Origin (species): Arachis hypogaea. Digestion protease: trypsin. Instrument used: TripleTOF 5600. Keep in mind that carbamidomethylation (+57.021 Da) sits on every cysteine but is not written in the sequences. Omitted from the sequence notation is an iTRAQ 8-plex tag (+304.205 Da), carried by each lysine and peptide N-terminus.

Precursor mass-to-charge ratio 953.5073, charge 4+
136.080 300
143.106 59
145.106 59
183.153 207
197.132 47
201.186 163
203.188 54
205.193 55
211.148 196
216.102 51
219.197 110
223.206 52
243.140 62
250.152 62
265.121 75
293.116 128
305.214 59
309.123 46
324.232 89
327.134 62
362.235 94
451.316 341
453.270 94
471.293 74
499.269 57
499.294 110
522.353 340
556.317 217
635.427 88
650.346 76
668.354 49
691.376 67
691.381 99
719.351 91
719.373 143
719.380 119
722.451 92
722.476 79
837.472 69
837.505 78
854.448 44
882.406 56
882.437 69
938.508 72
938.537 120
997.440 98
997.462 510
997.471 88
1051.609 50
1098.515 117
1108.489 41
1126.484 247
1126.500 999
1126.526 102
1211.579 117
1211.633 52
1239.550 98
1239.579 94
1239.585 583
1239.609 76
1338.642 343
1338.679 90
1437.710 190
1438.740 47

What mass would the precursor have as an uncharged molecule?
3810.000 Da, the result of (m/z minus 1.00728) times 4.

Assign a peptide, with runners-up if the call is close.
GHGYYDELVVPIIENTAYEYELTDSLAK (prob. 99%)

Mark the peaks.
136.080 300 ?
143.106 59 ?
145.106 59 ?
183.153 207 ?
197.132 47 ?
201.186 163 ?
203.188 54 ?
205.193 55 ?
211.148 196 ?
216.102 51 ?
219.197 110 ?
223.206 52 ?
243.140 62 ?
250.152 62 b2++
265.121 75 ?
293.116 128 int YE
305.214 59 tag ion
309.123 46 ?
324.232 89 int PII
327.134 62 int YY
362.235 94 b1
451.316 341 y1
453.270 94 int PIIE
471.293 74 a2
499.269 57 ?
499.294 110 b2
522.353 340 y2
556.317 217 b3
635.427 88 y3
650.346 76 ?
668.354 49 ?
691.376 67 ?
691.381 99 a4
719.351 91 ?
719.373 143 b10++
719.380 119 b4
722.451 92 ?
722.476 79 y4
837.472 69 ?
837.505 78 y5
854.448 44 a5
882.406 56 ?
882.437 69 b5
938.508 72 ?
938.537 120 y6
997.440 98 ?
997.462 510 ?
997.471 88 b6
1051.609 50 ?
1098.515 117 a7
1108.489 41 b7-H2O
1126.484 247 ?
1126.500 999 b7
1126.526 102 ?
1211.579 117 ?
1211.633 52 ?
1239.550 98 ?
1239.579 94 ?
1239.585 583 b8
1239.609 76 ?
1338.642 343 ?
1338.679 90 b9
1437.710 190 b10
1438.740 47 ?

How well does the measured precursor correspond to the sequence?
Referenced to the computed m/z of 953.4948, the error is +13.1 ppm.

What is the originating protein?
Probable bifunctional methylthioribulose-1-phosphate dehydratase/enolase-phosphatase E1 (Ahy_B08g092587, A0A444Y4A9), residues 163 to 190 (not unique: other genes encoding it, 1).